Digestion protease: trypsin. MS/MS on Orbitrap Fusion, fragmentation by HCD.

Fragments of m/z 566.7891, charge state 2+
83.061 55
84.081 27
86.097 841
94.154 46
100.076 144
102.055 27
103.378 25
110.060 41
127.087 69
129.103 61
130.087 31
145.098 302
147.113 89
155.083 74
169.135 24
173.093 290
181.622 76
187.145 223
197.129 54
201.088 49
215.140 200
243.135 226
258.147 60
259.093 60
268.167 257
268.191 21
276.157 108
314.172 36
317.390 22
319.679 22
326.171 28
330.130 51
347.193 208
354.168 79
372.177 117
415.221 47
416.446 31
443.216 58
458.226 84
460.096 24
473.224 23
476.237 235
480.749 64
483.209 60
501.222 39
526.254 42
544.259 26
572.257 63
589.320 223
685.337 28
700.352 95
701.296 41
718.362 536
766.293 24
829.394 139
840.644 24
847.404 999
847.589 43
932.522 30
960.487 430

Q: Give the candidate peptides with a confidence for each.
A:
1. ATIEEIEAEK (prob. 0.99)

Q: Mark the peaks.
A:
| m/z | ion |
|---|---|
| 847.404 | y7 |
| 86.097 | imm(L/I) |
| 718.362 | y6 |
| 960.487 | y8 |
| 145.098 | a2 |
| 173.093 | b2 |
| 268.167 | b3-H2O |
| 476.237 | y4 |
| 243.135 | int IE |
| 589.320 | y5 |
| 187.145 | int TI-CO |
| 347.193 | y3 |
| 215.140 | int TI |
| 829.394 | y7-H2O |
| 372.177 | int IEE |
| 276.157 | y2 |
| 700.352 | y6-H2O |
| 147.113 | y1 |
| 458.226 | y4-H2O |
| 354.168 | int IEE-H2O |
| 155.083 | b2-H2O |
| 480.749 | y8++ |
| 129.103 | y1-H2O |
| 259.093 | int EE |
| 258.147 | y2-H2O |
| 443.216 | int EIEA |
| 197.129 | int TI-H2O |
| 330.130 | int EAE |
| 201.088 | int EA |
| 415.221 | b4 |
| 526.254 | b5-H2O |
| 501.222 | int EEIE |
| 314.172 | int IEA |
| 130.087 | y1-NH3 |
| 84.081 | imm(K-NH3) |
| 102.055 | imm(E) |
| 544.259 | b5 |
| 473.224 | int TIEE |

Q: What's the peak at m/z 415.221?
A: Ion b4 is the peak at m/z 415.221: the first 4 residues (ATIE), charge 1+.

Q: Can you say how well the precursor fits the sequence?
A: From the calculated m/z, 566.7902, an error of -2.0 ppm follows.